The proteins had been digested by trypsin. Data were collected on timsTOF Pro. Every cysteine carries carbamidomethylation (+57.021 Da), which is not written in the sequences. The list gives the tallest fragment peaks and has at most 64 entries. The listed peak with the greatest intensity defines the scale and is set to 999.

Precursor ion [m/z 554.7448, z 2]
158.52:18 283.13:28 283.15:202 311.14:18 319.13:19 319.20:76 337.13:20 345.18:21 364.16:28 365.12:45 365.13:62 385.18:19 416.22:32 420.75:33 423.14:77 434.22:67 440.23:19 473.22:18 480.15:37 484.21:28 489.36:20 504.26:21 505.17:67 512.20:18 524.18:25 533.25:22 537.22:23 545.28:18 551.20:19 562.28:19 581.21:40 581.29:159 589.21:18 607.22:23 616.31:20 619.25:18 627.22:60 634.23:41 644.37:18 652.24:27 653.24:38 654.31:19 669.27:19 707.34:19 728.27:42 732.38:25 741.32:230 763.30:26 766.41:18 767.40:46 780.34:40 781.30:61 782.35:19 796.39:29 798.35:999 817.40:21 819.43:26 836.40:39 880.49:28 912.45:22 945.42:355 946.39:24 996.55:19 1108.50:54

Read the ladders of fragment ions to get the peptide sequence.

Precursor m/z 554.7448 at 2+ works out to 1107.475 Da neutral mass.

The y series goes from the C-terminus, and its starting value is water plus a proton (19.018):
y 319.20: +300.18 = an unread stretch
y 434.22: +115.02 = D
y 581.29: +147.07 = F
y 741.32: +160.03 = C(+57.02)
y 798.35: +57.03 = G
y 945.42: +147.07 = F
From the final y ion to the whole peptide (MH+): 163.06 = Y

Combined: YFGCFD[300.18]. These steps give only the mass of each gap.

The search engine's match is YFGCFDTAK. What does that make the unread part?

TAK accounts for the 300.18 gap (calc. 300.180).
Calculated mass 1107.470 Da; observed 1107.475 Da.

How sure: almost certain, 99%
Fragment assignments:
a2	283.15
b2	311.14
y3	319.20
y4-H2O	416.22
internal CFD	423.14
y4	434.22
internal GCFD	480.15
internal CFDT	524.18
y5	581.29
y6	741.32
y7-H2O	780.34
y7	798.35
y8	945.42